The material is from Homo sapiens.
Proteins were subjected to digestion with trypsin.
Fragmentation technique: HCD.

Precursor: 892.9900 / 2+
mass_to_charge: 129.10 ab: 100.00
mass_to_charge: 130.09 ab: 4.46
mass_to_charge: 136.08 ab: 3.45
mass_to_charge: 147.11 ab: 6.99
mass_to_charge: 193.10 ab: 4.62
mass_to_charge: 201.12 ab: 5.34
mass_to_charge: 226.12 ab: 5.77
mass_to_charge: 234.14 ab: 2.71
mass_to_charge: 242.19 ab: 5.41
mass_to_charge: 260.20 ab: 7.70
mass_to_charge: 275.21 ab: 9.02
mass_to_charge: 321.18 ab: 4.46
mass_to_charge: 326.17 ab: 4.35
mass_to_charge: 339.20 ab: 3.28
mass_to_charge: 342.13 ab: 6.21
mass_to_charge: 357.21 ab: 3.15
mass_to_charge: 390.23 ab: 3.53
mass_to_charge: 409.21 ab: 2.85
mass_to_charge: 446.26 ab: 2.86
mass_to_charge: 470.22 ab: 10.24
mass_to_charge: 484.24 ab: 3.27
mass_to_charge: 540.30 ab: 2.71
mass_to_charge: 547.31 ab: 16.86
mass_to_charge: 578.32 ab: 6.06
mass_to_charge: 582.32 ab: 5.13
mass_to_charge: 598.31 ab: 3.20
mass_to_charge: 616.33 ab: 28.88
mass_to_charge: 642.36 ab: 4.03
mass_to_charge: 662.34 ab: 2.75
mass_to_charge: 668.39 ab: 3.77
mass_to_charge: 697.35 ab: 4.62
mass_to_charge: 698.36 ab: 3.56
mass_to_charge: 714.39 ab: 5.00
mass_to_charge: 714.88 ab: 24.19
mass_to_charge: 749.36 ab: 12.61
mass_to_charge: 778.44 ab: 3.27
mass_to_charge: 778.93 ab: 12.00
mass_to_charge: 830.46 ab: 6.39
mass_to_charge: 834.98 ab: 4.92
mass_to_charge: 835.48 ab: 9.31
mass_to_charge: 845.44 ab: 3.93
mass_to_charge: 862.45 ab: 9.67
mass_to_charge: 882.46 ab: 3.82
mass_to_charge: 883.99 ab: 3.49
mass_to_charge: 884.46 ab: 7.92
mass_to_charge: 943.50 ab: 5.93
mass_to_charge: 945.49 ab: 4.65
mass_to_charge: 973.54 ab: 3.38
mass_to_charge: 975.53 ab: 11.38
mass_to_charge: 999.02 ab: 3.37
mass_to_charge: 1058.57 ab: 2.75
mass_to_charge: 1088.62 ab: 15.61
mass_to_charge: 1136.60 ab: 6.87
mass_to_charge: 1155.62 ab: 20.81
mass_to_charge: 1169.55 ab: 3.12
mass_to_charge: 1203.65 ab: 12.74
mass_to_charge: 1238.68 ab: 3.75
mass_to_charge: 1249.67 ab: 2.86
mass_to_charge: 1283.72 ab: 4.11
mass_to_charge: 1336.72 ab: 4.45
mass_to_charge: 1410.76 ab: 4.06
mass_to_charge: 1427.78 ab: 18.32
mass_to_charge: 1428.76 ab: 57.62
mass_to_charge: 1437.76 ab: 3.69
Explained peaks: 129.10 (y1-H2O) | 130.09 (y1-NH3) | 147.11 (y1) | 201.12 (a2) | 226.12 (internal-PQ) | 242.19 (y2-H2O) | 260.20 (y2) | 339.20 (b3-H2O) | 357.21 (b3) | 446.26 (y4) | 547.31 (y5) | 582.32 (b5) | 662.34 (y6) | 697.35 (b6) | 714.88 (y13 2+) | 749.36 (y7) | 778.93 (y14 2+) | 835.48 (y15 2+) | 862.45 (y8) | 883.99 (p-H2O 2+) | 975.53 (y9) | 1088.62 (y10) | 1203.65 (y11) | 1428.76 (y13)
Candidate sequences:
  DLKPQN[+0.9840]LLISDTGELK (90%)
Molecular formula: C78H133N19O28 | Error: +4.9 ppm | Explained intensity: 59% | Protein: Cyclin-dependent kinase 14 (CDK14, O94921) | Location: 256-271